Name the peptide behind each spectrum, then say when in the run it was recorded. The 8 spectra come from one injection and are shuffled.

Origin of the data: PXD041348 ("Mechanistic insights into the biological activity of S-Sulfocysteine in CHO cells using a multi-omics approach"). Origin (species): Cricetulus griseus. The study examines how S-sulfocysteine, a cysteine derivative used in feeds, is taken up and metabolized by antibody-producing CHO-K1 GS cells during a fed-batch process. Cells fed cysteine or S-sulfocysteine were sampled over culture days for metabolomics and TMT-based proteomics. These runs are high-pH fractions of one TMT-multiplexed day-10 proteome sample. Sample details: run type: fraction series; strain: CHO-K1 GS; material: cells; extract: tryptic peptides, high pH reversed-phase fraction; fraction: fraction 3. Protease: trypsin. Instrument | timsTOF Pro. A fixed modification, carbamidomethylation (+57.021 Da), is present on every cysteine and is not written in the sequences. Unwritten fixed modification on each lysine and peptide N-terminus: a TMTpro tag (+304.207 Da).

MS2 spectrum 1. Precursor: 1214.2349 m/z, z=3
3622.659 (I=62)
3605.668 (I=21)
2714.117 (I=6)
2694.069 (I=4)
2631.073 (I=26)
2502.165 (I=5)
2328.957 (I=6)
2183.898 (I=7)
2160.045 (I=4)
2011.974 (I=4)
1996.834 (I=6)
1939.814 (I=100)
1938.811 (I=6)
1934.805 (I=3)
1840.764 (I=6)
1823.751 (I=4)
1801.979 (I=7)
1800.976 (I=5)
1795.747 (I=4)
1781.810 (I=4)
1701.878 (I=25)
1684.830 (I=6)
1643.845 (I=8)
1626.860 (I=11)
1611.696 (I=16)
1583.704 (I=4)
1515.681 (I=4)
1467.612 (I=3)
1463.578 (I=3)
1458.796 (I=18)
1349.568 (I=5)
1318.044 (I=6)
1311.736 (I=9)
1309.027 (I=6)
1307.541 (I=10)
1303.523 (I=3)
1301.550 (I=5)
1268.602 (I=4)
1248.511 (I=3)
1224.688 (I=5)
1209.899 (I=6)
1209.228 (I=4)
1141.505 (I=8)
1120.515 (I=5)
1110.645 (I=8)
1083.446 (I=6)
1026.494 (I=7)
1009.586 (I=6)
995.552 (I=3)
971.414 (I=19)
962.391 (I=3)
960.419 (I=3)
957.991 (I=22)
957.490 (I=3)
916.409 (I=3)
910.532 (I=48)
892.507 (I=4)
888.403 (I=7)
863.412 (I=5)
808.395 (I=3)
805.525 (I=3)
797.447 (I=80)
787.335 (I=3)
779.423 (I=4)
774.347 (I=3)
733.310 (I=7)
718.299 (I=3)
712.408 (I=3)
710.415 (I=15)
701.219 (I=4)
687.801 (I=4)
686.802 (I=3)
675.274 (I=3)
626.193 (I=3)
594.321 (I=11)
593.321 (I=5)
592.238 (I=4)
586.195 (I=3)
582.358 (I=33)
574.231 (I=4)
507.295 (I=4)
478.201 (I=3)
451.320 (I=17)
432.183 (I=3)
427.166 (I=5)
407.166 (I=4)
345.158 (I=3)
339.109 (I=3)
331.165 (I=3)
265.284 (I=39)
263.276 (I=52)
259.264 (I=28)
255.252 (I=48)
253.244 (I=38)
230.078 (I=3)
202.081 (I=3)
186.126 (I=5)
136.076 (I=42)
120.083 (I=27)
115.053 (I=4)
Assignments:
y(1)+	451.320
y(2)+	582.358
y(3)+	710.415
y(4)+	797.447
y(5)+	910.532
y(6)+	1009.586
y(7)+	1110.645
y(8)+	1224.688
y(9)+	1311.736
y(10)+	1458.796
y(13)+	1701.878
y(14)+	1800.976
y(15)++	957.991
b(2)+	507.295
b(3)+	594.321
b(6)+	863.412
b(7)+	1026.494
b(8)+	1141.505
b(9)+	1301.550
b(11)+	1611.696
b(13)+	1840.764
b(14)+	1939.814
b(15)+	1996.834
y(5)-H2O+	892.507
y(12)-H2O+	1626.860
y(13)-NH3+	1684.830
y(16)-H2O+	2011.974
y(17)-NH3+	2160.045
y(24)-NH3++	1515.681
b(13)-NH3+	1823.751
b(22)-NH3+	2714.117
int(SN)	202.081
int(DN)	230.078
int(DCYF)	586.195
imm F	120.083
imm Y	136.076
y(14)+ 13C	1801.979
Top candidate: MASPDGYDCYFDNVGGEFSNTVISQMK
Reliability: secure
Elution time: 163.5 minutes

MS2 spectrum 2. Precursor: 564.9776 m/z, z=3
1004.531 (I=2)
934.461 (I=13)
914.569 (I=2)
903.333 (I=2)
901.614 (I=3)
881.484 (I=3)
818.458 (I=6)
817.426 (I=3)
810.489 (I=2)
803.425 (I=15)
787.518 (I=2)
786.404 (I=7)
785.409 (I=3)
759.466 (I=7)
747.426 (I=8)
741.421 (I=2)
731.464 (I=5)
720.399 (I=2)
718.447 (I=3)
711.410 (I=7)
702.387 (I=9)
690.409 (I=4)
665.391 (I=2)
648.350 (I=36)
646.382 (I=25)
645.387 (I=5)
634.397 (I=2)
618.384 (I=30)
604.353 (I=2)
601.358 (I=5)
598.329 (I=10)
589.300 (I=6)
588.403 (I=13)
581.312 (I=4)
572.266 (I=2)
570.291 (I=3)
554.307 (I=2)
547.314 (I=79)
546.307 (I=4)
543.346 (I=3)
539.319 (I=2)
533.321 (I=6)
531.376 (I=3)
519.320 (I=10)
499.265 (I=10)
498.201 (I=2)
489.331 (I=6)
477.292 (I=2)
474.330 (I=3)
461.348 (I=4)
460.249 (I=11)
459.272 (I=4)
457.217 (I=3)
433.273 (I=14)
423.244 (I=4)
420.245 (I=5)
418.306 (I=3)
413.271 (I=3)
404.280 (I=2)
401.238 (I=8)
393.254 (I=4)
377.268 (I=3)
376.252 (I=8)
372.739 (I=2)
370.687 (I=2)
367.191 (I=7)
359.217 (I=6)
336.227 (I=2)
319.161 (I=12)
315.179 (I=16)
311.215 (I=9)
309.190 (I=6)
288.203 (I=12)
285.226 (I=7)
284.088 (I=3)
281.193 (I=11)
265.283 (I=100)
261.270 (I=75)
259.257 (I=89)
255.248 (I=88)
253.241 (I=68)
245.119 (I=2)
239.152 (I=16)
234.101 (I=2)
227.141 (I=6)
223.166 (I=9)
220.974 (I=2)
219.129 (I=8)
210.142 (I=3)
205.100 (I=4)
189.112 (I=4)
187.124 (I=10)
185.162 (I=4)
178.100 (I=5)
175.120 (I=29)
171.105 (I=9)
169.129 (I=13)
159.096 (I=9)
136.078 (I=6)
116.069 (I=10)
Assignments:
y(1)+	175.120
y(2)+	288.203
y(4)+	460.249
y(5)+	589.300
y(6)+	702.387
y(7)+	803.425
y(8)+	934.461
b(1)+	376.252
b(2)+	433.273
b(3)+	547.314
b(4)+	646.382
b(5)+	759.466
y(5)-NH3+	572.266
y(7)-H2O+	785.409
y(7)-NH3+	786.404
a(3)+	519.320
Top candidate: AGNVLMTLEGDIR
Reliability: secure
Elution time: 142.8 minutes

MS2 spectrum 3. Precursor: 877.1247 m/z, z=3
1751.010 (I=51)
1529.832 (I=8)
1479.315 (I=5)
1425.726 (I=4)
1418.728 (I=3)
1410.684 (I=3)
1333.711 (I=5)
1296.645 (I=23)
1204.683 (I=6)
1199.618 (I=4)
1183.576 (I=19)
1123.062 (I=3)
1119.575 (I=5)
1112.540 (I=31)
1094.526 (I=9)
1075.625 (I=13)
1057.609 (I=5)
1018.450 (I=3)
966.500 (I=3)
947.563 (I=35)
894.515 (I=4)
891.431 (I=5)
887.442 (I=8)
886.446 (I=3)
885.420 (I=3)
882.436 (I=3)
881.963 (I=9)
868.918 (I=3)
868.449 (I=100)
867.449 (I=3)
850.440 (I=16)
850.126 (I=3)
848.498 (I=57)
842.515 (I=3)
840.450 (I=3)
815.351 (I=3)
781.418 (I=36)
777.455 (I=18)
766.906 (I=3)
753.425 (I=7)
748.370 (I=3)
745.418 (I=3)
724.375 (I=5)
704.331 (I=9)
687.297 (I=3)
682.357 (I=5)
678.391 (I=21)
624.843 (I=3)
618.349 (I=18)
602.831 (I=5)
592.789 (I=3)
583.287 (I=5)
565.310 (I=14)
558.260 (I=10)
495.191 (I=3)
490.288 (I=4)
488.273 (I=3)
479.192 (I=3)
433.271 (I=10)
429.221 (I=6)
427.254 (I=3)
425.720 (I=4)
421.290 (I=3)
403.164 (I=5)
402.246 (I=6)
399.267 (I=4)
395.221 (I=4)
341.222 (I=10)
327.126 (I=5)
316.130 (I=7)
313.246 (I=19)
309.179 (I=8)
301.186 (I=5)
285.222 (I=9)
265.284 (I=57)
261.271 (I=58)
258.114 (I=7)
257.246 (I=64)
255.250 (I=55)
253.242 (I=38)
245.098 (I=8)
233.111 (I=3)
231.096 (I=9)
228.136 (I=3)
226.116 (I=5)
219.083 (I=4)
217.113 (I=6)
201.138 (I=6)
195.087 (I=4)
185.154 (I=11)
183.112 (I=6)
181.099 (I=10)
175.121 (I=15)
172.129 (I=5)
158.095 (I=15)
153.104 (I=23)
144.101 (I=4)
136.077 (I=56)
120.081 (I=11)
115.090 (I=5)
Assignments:
y(1)+	175.121
y(4)+	402.246
y(5)+	565.310
y(6)+	678.391
y(7)+	777.455
y(8)+	848.498
y(9)+	947.563
y(10)+	1075.625
y(11)+	1204.683
y(11)++	602.831
y(12)+	1333.711
b(1)+	433.271
b(2)+	490.288
b(3)+	618.349
b(4)+	781.418
b(5)+	868.449
b(7)+	1112.540
b(8)+	1183.576
b(9)+	1296.645
b(10)+	1425.726
y(1)-NH3+	158.095
b(5)-H2O+	850.440
b(7)-H2O+	1094.526
b(8)-CH4SO+	1119.575
a(4)+	753.425
a(5)+	840.450
int(QV)	228.136
int(PM(ox)A)	316.130
int(SPM(ox)A)	403.164
int(YSPM(ox))	495.191
int(PM(ox)AIE)	558.260
int(PM(ox)AIEE)	687.297
imm Y	136.077
Top candidate: QGQYSPM(ox)AIEEQVAVIYAGVR
Reliability: secure
Elution time: 154.7 minutes

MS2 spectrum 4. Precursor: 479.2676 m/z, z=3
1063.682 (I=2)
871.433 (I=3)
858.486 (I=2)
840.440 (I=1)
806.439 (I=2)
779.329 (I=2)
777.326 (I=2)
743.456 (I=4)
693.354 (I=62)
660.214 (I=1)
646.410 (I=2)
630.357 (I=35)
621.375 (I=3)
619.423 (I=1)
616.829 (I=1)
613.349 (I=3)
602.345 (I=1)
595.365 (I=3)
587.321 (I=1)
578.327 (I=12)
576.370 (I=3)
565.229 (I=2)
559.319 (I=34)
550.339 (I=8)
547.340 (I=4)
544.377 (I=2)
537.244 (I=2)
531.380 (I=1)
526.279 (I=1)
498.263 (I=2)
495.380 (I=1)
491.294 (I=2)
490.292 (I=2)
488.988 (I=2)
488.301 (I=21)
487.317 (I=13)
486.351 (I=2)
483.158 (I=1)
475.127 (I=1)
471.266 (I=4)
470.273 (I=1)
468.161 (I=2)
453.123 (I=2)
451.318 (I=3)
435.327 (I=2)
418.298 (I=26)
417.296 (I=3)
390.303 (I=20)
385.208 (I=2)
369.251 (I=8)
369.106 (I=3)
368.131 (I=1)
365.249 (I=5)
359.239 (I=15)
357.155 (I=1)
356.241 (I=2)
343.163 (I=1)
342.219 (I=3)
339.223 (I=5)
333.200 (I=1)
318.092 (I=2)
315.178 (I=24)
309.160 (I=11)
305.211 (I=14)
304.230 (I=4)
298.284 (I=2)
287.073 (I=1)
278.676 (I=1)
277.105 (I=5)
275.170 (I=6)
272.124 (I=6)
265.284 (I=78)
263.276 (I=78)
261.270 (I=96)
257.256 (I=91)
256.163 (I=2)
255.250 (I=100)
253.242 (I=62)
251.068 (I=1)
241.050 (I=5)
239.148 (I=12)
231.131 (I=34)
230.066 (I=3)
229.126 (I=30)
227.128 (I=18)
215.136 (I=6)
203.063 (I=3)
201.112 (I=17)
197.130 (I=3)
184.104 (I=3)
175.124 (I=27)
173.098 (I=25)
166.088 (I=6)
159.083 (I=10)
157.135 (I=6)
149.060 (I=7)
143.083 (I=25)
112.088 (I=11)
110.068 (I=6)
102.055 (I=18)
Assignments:
y(3)+	359.239
y(5)+	559.319
y(6)+	630.357
b(1)+	418.298
b(2)+	578.327
b(3)+	693.354
b(4)+	806.439
y(2)-NH3+	229.126
y(4)-H2O+	470.273
a(1)+	390.303
a(2)+	550.339
int(IAA)	256.163
int(AAE)	272.124
int(IAAE)	385.208
imm E	102.055
imm R-NH3	112.088
Top candidate: ICDIAAELAR
Reliability: secure
Elution time: 125.9 minutes

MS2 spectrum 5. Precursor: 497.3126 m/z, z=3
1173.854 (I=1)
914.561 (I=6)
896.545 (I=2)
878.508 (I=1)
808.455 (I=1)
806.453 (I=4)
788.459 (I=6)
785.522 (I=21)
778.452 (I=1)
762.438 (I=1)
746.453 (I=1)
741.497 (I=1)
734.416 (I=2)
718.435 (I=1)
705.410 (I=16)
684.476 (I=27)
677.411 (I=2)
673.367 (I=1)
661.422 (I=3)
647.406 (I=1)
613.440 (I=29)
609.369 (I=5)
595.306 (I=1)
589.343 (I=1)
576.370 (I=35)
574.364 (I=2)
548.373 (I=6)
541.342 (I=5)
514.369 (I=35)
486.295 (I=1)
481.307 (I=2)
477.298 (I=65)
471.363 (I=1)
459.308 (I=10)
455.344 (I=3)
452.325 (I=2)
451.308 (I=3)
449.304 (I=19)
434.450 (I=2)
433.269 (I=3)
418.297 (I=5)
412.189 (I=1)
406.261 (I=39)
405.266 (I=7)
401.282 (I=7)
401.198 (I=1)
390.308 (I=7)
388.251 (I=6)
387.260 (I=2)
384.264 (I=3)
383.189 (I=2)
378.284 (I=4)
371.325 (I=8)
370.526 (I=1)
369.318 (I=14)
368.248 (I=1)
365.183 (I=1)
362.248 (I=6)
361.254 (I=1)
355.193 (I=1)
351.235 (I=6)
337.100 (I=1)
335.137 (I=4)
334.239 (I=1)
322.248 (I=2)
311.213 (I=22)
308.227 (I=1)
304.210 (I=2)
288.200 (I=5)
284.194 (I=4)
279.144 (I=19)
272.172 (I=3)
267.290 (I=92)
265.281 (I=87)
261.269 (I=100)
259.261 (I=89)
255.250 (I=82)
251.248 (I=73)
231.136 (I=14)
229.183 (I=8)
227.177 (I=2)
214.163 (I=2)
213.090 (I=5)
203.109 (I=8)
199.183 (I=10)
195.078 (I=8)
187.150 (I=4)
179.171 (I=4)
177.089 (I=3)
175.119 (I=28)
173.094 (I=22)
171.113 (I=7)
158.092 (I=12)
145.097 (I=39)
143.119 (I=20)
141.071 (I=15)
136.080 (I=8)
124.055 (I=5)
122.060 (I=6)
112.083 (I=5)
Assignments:
y(1)+	175.119
y(2)+	288.200
y(3)+	401.282
y(4)+	514.369
y(5)+	613.440
y(6)+	684.476
y(7)+	785.522
y(8)+	914.561
b(1)+	406.261
b(2)+	477.298
b(3)+	576.370
b(4)+	705.410
b(5)+	806.453
y(1)-NH3+	158.092
y(3)-NH3+	384.264
y(8)-H2O+	896.545
b(5)-H2O+	788.459
a(2)+	449.304
a(3)+	548.373
a(4)+	677.411
int(AVL)	284.194
Top candidate: TAVETAVLLLR
Reliability: secure
Elution time: 140.1 minutes

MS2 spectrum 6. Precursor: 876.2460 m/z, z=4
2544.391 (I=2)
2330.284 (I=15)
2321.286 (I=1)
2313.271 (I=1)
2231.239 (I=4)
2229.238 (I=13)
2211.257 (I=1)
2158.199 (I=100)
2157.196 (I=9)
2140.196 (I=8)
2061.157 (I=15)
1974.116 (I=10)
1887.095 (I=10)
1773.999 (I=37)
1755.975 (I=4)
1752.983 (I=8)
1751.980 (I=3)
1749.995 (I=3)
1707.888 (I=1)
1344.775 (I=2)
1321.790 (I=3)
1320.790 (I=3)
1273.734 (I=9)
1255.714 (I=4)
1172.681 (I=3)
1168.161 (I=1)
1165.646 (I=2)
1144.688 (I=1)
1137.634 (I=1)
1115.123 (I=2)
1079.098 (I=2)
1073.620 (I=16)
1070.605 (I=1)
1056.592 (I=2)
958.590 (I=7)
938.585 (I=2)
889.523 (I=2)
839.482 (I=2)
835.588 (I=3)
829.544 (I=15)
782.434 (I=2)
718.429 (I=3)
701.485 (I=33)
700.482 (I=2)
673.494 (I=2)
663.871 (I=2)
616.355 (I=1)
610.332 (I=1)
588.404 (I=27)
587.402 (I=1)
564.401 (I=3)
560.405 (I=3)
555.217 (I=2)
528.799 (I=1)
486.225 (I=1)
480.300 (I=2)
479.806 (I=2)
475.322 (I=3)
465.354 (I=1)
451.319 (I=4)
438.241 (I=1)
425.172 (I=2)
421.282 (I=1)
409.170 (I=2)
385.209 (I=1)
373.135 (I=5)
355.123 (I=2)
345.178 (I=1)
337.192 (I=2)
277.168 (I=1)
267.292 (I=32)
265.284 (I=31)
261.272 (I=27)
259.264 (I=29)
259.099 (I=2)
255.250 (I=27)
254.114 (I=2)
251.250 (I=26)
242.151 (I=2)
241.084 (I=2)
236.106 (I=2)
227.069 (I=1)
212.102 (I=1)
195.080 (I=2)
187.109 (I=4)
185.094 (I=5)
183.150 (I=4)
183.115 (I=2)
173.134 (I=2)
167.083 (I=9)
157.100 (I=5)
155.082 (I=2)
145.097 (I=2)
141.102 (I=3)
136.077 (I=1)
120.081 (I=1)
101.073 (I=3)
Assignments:
y(1)+	451.319
y(2)+	564.401
y(6)+	938.585
y(9)+	1320.790
y(11)++	782.434
y(13)+	1773.999
y(14)+	1887.095
y(15)+	1974.116
y(16)+	2061.157
y(17)+	2158.199
y(18)+	2229.238
y(18)++	1115.123
y(19)+	2330.284
y(19)++	1165.646
y(21)+	2544.391
b(2)+	475.322
b(3)+	588.404
b(4)+	701.485
b(5)+	829.544
b(6)+	958.590
b(7)+	1073.620
b(8)+	1172.681
b(9)+	1273.734
b(10)+	1344.775
y(13)-H2O+	1755.975
y(17)-H2O+	2140.196
y(17)-H2O++	1070.605
y(19)-NH3+	2313.271
b(7)-NH3+	1056.592
b(9)-H2O+	1255.714
b(19)-NH3+	2321.286
a(3)+	560.405
a(4)+	673.494
a(8)+	1144.688
int(IQ)	242.151
int(QED-H2O)	355.123
int(QED)	373.135
int(PSSL)	385.209
int(PIQDR)	610.332
y(9)+ 13C	1321.790
Top candidate: LGLIQEDVTAPSSLPIQDRPESSTVLK
Reliability: secure
Elution time: 141.1 minutes

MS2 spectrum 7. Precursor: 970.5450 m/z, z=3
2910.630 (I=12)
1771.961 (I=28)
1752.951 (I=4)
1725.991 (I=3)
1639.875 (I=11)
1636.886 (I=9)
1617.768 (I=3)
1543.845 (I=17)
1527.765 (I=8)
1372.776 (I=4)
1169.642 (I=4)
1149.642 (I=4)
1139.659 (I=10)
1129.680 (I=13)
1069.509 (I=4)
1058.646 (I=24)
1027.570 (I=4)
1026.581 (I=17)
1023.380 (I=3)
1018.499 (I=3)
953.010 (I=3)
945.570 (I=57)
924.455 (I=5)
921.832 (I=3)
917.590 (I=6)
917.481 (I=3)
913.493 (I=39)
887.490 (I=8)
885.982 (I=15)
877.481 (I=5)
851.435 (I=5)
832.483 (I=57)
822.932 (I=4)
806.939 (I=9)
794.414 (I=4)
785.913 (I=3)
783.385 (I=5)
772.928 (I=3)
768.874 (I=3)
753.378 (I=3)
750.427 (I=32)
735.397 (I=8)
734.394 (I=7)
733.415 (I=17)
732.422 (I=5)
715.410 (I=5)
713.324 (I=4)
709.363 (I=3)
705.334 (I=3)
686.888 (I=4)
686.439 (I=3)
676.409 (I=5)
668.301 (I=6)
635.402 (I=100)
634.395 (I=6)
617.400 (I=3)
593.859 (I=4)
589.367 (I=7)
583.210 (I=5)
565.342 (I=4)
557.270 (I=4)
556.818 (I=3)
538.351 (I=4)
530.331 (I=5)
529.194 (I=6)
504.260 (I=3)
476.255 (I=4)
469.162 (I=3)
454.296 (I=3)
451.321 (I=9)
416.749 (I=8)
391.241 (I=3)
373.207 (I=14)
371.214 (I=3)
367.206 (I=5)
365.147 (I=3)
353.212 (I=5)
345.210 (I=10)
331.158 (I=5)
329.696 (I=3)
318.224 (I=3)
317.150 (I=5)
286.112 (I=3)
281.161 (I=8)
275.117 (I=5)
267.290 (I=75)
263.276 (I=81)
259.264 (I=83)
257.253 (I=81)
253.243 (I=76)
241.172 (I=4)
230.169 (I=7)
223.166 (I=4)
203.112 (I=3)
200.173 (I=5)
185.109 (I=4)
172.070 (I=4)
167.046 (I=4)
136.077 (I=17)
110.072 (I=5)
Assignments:
y(1)+	451.321
y(2)+	538.351
y(3)+	635.402
y(4)+	750.427
y(5)+	913.493
y(6)+	1026.581
y(7)+	1139.659
b(3)+	589.367
b(5)+	733.415
b(6)+	832.483
b(7)+	945.570
b(8)+	1058.646
b(9)+	1129.680
b(12)+	1372.776
b(14)+	1543.845
y(3)-H2O+	617.400
y(4)-H2O+	732.422
y(4)-NH3++	367.206
y(15)-H2O++	917.481
b(5)-H2O+	715.410
b(15)-H2O+	1639.875
b(16)-H2O+	1752.951
int(NGN)	286.112
imm Y	136.077
Top candidate: GNISGVLIAGGENGNIILYDPSK
Reliability: secure
Elution time: 148.8 minutes

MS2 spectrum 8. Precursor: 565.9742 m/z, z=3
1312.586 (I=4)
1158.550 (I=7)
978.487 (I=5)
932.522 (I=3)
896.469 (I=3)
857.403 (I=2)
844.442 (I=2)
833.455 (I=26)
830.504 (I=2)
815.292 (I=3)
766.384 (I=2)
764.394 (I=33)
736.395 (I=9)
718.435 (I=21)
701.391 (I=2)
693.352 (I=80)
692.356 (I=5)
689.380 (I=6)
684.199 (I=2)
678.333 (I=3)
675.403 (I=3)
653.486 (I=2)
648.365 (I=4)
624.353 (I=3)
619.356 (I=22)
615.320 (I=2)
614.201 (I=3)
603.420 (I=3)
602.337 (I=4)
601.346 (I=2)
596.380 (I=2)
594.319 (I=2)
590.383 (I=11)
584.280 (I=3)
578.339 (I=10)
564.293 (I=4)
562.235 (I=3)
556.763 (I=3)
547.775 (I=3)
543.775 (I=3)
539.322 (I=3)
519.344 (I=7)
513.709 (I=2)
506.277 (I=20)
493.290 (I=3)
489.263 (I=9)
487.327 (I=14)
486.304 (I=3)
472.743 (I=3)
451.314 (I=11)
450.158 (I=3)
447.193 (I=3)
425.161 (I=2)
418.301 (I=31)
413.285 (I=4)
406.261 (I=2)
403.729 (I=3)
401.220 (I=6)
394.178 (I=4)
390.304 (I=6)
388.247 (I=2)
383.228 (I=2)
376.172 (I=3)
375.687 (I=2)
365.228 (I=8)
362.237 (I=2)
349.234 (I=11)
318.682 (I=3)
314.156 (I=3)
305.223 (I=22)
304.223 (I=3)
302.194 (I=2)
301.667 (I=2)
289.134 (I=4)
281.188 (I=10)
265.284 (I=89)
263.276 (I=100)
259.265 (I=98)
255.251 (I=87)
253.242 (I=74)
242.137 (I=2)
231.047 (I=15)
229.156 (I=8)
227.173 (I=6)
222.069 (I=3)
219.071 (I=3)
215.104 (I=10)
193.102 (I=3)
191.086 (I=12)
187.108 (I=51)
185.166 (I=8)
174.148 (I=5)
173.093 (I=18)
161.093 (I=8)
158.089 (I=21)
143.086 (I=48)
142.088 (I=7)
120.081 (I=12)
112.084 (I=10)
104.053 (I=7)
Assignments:
y(4)+	506.277
y(5)+	619.356
y(6)+	718.435
y(7)+	833.455
y(8)+	932.522
b(1)+	418.301
b(2)+	578.339
b(3)+	693.352
b(4)+	764.394
b(6)+	978.487
y(2)-NH3+	289.134
y(3)-NH3+	376.172
y(5)-H2O+	601.346
y(5)-NH3+	602.337
y(5)-NH3++	301.667
y(6)-NH3+	701.391
a(1)+	390.304
a(4)+	736.395
imm M	104.053
Top candidate: LCDAVDVLLSMR
Reliability: secure
Elution time: 169.9 minutes